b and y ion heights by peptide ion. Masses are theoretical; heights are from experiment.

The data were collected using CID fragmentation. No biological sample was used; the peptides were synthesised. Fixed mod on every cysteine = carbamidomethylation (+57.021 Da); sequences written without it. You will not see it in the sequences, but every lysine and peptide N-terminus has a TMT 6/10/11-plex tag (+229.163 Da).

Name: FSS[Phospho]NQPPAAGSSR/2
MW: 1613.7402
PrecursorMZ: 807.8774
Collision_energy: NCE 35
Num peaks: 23
349.183 4 y3
377.239 10 b1
406.204 5 y4
435.725 2 y9^2+
464.271 4 b2
477.242 8 y5
548.279 4 y6
576.246 2 y11^2+
619.762 9 y12^2+
631.269 4 b3
645.331 7 y7
742.384 100 y8
745.312 17 b4
870.443 6 y9
873.371 53 b5
970.423 3 b6
984.486 23 y10
1067.476 2 b7
1138.513 5 b8
1151.484 4 y11
1209.550 5 b9
1238.516 9 y12
1440.636 9 b12

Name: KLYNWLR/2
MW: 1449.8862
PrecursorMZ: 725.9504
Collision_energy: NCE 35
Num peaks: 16
288.203 3 y2
376.198 4 y5^2+
432.740 10 y6^2+
474.282 8 y3
489.313 45 b4^2+
582.352 100 b5^2+
587.428 28 b1
588.325 15 y4
638.895 89 b6^2+
700.512 13 b2
751.389 14 y5
863.576 14 b3
864.473 31 y6
977.618 22 b4
1163.698 22 b5
1276.782 46 b6

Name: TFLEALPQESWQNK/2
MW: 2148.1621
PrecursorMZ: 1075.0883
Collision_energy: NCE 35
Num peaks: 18
376.276 7 y1
478.286 7 b2
490.319 3 y2
591.370 10 b3
618.377 3 y3
720.413 31 b4
791.450 59 b5
804.457 7 y4
891.489 14 y5
904.534 76 b6
1020.531 10 y6
1245.642 100 y8
1258.688 7 b9
1358.727 14 y9
1429.764 10 y10
1558.806 7 y11
1671.890 3 y12
1773.901 3 b13

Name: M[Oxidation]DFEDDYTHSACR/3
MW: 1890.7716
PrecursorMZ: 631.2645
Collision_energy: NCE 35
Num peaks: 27
247.113 6 y4^2+
315.642 56 y5^2+
335.150 6 y2
366.166 30 y6^2+
377.206 8 b1
406.187 31 y3
447.698 54 y7^2+
492.233 25 b2
493.219 92 y4
505.211 100 y8^2+
562.725 45 y9^2+
627.246 1 y10^2+
639.301 17 b3
700.287 20 b9^2+
700.780 52 y11^2+
731.325 56 y6
743.803 28 b10^2+
758.294 13 y12^2+
768.344 30 b4
779.322 3 b11^2+
883.370 41 b5
894.389 7 y7
998.397 54 b6
1009.416 1 y8
1124.443 4 y9
1161.461 15 b7
1262.508 13 b8

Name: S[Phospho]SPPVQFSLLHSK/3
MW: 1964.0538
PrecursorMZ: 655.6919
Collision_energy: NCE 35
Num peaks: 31
188.642 2 y1^2+
300.687 25 y3^2+
357.229 7 y4^2+
376.276 65 y1
397.169 9 b1
413.771 5 y5^2+
457.287 29 y6^2+
463.308 71 y2
484.201 7 b2
530.821 10 y7^2+
581.253 14 b3
594.851 14 y8^2+
600.367 100 y3
644.385 18 y9^2+
678.306 3 b4
692.911 10 y10^2+
713.451 34 y4
741.438 35 y11^2+
751.884 22 b11^2+
777.375 26 b5
784.954 18 y12^2+
795.400 17 b12^2+
826.535 10 y5
905.433 36 b6
913.567 7 y6
1052.502 2 b7
1060.635 5 y7
1139.534 2 b8
1188.694 1 y8
1252.618 2 b9
1365.702 11 b10

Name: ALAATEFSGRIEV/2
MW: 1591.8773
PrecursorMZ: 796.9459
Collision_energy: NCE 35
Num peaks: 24
301.207 15 b1
414.291 22 b2
485.328 19 b3
516.314 3 y4
556.366 16 b4
573.336 7 y5
590.304 4 y11^2+
617.343 42 b10^2+
646.846 6 y12^2+
657.413 12 b5
660.367 13 y6
673.885 18 b11^2+
738.406 100 b12^2+
786.456 16 b6
807.436 18 y7
933.524 13 b7
936.479 9 y8
1020.556 4 b8
1037.526 16 y9
1077.578 3 b9
1108.563 21 y10
1179.600 24 y11
1292.684 15 y12
1346.763 3 b11

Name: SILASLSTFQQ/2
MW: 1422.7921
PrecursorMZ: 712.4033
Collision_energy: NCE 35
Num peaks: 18
275.135 29 y2
317.202 3 b1
422.203 16 y3
430.286 11 b2
523.251 24 y4
543.370 24 b3
610.283 68 y5
614.407 46 b4
701.440 21 b5
723.367 8 y6
810.399 29 y7
814.524 100 b6
881.436 14 y8
901.556 49 b7
994.520 8 y9
1002.603 38 b8
1149.672 57 b9
1277.730 39 b10

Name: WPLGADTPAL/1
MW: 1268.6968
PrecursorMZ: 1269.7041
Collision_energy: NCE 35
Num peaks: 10
416.250 13 b1
513.302 1 b2
626.386 8 b3
683.408 6 b4
754.445 9 b5
854.462 35 y9
869.472 100 b6
970.520 52 b7
1067.572 2 b8
1138.609 18 b9

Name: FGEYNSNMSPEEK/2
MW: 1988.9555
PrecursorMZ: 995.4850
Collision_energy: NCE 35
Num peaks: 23
376.276 48 y1
377.239 20 b1
434.260 13 b2
505.318 53 y2
563.303 74 b3
575.784 2 y8^2+
714.337 5 y10^2+
726.366 4 b4
731.414 9 y4
927.441 3 b6
949.486 3 y6
1041.484 54 b7
1063.529 26 y7
1150.561 40 y8
1172.524 69 b8
1259.556 100 b9
1264.604 39 y9
1356.609 2 b10
1427.667 49 y10
1485.652 38 b11
1556.710 6 y11
1613.731 35 y12
1614.694 66 b12

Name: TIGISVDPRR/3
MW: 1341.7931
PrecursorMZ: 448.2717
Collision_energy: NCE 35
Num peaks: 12
175.119 12 y1
214.640 100 y3^2+
272.154 5 y4^2+
331.220 1 y2
365.204 2 y6^2+
428.273 5 y3
501.323 5 b3
543.300 2 y4
584.848 5 b9^2+
614.407 5 b4
701.440 3 b5
915.535 46 b7

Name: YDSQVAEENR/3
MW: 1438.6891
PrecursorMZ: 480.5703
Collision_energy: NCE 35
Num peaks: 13
175.119 2 y1
289.162 8 y2
309.646 3 y5^2+
359.180 17 y6^2+
418.204 17 y3
423.209 7 y7^2+
466.725 5 y8^2+
508.260 8 b2
547.247 39 y4
595.292 3 b3
618.284 100 y5
717.353 20 y6
723.351 12 b4

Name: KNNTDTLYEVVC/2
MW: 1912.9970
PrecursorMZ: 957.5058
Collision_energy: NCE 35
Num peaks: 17
566.822 5 b6^2+
587.428 2 b1
623.364 11 b7^2+
669.291 1 y5
704.895 15 b8^2+
769.417 85 b9^2+
815.514 1 b3
818.951 100 b10^2+
868.485 58 b11^2+
883.423 4 y7
916.562 10 b4
1031.589 7 b5
1132.636 2 b6
1245.720 4 b7
1408.784 3 b8
1537.826 3 b9
1636.895 2 b10